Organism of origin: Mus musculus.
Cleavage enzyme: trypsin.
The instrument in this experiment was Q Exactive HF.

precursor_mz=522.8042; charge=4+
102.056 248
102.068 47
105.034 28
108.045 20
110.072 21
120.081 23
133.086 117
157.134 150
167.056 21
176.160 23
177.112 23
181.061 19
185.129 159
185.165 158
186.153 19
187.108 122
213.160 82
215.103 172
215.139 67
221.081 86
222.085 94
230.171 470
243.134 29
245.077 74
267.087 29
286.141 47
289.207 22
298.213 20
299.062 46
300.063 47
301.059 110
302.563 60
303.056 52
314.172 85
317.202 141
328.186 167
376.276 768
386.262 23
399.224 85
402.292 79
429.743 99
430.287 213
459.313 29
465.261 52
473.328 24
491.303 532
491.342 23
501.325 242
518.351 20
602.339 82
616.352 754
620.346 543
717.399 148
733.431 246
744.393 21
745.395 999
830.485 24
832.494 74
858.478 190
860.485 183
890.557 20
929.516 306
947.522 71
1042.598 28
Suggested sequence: [TMT6plex]-SLADELALVDVLEDK[TMT6plex]
Reliability: 99%
Modified residues: a TMT 6/10/11-plex tag on the N-terminus and a TMT 6/10/11-plex tag on K15 | Theoretical neutral mass: 2087.1767 Da | Mass error: +5.2 ppm | Bond coverage: 14 of 14 | Protein match: L-lactate dehydrogenase B chain (Ldhb, P16125) | Observed mass: 2087.188 Da | Residues whose order the peaks leave open: none
Annotation:
102.056  imm E
157.134  int(LA-CO)
185.129  int(LA)
185.165  int(LV-CO)
187.108  int(VD-CO)
213.160  int(LV)
215.103  int(VD)
215.139  int(EL-CO)
230.171  cleaved tag
243.134  int(EL)
245.077  int(DE)
289.207  a1
298.213  int(LAL)
314.172  int(ELA)
317.202  b1
328.186  int(LVD)
376.276  y1
399.224  int(ALVD)
402.292  a2
430.287  b2
465.261  y6-H2O++
473.328  a3
491.303  y2
501.325  b3
602.339  y3-H2O
616.352  b4
620.346  y3
717.399  a5
733.431  y4
745.395  b5
830.485  a6
832.494  y5
858.478  b6
929.516  b7
947.522  y6
1042.598  b8